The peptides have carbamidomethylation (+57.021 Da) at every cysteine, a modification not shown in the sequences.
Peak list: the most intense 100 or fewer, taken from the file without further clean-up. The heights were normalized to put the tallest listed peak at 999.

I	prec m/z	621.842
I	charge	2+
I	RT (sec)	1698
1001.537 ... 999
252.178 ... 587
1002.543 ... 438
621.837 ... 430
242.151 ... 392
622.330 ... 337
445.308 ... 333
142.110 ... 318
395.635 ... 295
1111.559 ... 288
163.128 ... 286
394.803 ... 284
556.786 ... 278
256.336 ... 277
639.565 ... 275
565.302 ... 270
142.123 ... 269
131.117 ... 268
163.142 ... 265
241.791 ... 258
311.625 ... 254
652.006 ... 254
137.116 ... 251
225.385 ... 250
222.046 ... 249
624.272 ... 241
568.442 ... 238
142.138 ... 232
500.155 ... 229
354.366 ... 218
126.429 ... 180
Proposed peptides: {"IQNNDNVGK[+8.0142]PK[+8.0142]": 0.80, "other": 0.20}
Neutral mass: 1241.669 Da
Fragment matches: 252.178 is y2 +PK[+8.0142], 445.308 is y4 +GK[+8.0142], 1001.537 is y9, 565.302 is y10^2 +Q, 242.151 is b2 +IQ, 137.116 is y1-H2O, 556.786 is y10-NH3^2, 1002.543 is y9+i

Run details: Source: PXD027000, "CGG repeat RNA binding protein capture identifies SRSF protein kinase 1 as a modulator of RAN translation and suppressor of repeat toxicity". This sample is of Homo sapiens origin. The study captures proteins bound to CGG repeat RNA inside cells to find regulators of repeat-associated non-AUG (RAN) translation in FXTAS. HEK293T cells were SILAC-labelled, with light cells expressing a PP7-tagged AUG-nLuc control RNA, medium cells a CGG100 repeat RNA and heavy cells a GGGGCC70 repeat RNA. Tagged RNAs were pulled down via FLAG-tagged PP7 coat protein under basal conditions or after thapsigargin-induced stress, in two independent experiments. Conditions of this sample: strain: HEK293T; material: cells; extract: FLAG pull-down of PP7-tagged RNA. The digest was prepared with trypsin. MS/MS on Orbitrap Fusion, fragmentation by HCD.